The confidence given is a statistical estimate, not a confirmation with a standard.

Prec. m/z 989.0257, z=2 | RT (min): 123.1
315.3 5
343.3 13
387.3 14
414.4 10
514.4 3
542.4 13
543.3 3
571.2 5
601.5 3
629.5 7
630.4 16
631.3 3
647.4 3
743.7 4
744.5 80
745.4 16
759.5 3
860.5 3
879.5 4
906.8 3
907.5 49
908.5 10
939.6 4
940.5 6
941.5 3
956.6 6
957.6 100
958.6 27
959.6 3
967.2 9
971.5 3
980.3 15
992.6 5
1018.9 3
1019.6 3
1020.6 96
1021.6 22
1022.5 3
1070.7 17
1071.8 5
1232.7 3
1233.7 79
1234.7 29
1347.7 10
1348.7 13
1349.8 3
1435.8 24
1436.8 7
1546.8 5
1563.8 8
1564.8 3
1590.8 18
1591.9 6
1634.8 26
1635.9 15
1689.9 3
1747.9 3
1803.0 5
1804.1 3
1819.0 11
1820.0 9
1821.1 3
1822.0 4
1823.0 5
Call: (tmt)-IAQSDYIPTQ(deam)QDVLR (0.90); (tmt)-IAQSDYIPTQQ(deam)DVLR (0.10)
Same sequence; the site is what is uncertain.
PTMs: a TMT 6/10/11-plex tag on the N-terminus and deamidation on Q10
Molecular formula: C84[13C]4H142N21[15N]O29
Mass error: -2.5 ppm
Backbone bonds with an ion: 13 of 14
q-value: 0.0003
Species: Homo sapiens
Observed mass: 1976.037 Da
Fragment matches for the first candidate: 315.3 (a1); 343.3 (b1); 387.3 (y3); 414.4 (b2); 514.4 (a3); 542.4 (b3); 543.3 (b3 iso1); 601.5 (a4); 629.5 (b4); 630.4 (y5); 631.3 (y5 iso1); 744.5 (b5); 745.4 (b5 iso1); 759.5 (y6); 860.5 (y7); 879.5 (a6); 907.5 (b6); 908.5 (b6 iso1); 939.6 (y8-H2O); 940.5 (y8-NH3); 941.5 (y8-NH3 iso1); 957.6 (y8); 958.6 (y8 iso1); 980.3 (parent-H2O²⁺); 992.6 (a7); 1020.6 (b7); 1021.6 (b7 iso1); 1070.7 (y9); 1071.8 (y9 iso1); 1233.7 (y10); 1234.7 (y10 iso1); 1347.7 (b10); 1348.7 (y11); 1349.8 (y11 iso1); 1435.8 (y12); 1436.8 (y12 iso1); 1546.8 (y13-NH3); 1563.8 (y13); 1564.8 (y13 iso1); 1590.8 (b12); 1591.9 (b12 iso1); 1634.8 (y14); 1635.9 (y14 iso1); 1689.9 (b13); 1803.0 (b14); 1804.1 (b14 iso1)

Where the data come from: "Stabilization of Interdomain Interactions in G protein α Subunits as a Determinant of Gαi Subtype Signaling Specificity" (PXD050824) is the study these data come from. Taxonomy: Homo sapiens. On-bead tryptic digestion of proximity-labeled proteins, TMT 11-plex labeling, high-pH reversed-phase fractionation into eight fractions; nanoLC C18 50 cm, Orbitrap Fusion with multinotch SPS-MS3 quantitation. Enzyme: trypsin. Which instrument and fragmentation? Orbitrap Fusion and CID. The fragment scans are low resolution (about ±0.5 m/z).